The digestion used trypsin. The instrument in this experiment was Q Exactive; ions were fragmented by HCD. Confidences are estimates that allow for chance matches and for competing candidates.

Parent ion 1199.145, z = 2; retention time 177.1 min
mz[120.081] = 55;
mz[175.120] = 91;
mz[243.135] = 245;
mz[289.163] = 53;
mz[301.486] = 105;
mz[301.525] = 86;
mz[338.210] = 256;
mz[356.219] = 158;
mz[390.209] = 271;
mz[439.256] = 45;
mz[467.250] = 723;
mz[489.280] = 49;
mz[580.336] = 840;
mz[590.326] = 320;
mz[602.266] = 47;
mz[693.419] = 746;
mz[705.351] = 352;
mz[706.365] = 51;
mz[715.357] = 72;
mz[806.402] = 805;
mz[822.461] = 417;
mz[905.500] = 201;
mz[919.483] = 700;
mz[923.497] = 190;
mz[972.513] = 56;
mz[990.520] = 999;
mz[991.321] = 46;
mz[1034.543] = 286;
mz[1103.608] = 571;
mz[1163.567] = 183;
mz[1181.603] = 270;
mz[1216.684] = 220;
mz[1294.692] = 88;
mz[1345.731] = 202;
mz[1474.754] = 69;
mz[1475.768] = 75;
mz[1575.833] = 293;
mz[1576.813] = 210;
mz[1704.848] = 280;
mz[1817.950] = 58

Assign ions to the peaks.
- 175.120: y1
- 289.163: y2
- 390.209: y3
- 489.280: y4
- 590.326: y5
- 705.351: y6
- 806.402: y7
- 919.483: y8
- 990.520: y9
- 1103.608: y10
- 1216.684: y11
- 1345.731: y12
- 1474.754: y13
- 1575.833: y14
- 1704.848: y15
- 1817.950: y16
- 338.210: b3
- 467.250: b4
- 580.336: b5
- 693.419: b6
- 822.461: b7
- 923.497: b8
- 1181.603: b10
- 1294.692: b11
- 972.513: y9-H2O
- 905.500: b8-H2O
- 1034.543: b9-H2O
- 1163.567: b10-H2O
- 439.256: a4
- 243.135: int LE
- 356.219: int ILE
- 1475.768: y13 iso1

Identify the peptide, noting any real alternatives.
[Gln->pyro-Glu]-QILELLETEELLALTDTVTNR (confidence 0.99)

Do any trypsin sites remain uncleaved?
Missed cleavages: none.

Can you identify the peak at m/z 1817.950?
The ion y16 gives the peak at m/z 1817.950; it corresponds to the last 16 residues (LETEELLALTDTVTNR), charge 1+.